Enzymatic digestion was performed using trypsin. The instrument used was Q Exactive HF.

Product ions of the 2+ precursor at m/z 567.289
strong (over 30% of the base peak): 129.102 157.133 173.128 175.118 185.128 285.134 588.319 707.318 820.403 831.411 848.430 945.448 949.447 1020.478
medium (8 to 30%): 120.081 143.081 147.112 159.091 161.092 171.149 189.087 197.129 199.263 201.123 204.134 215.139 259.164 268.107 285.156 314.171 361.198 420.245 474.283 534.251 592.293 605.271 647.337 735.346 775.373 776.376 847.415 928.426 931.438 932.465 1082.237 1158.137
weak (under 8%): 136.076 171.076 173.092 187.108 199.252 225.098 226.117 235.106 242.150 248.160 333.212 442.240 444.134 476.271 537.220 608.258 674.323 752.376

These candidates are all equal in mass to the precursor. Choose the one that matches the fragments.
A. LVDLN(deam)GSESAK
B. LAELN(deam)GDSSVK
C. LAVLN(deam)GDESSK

Candidate B: LAELN(deam)GDSSVK. b and y ions matched to peaks: 2 for A, 10 for B and 4 for C.

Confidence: 99%
Assigned peaks:
129.102: y1-H2O
147.112: y1
157.133: a2
185.128: b2
314.171: b3
333.212: y3
420.245: y4
592.293: y6
707.318: y7
820.403: y8
931.438: y9-H2O
949.447: y9
1020.478: y10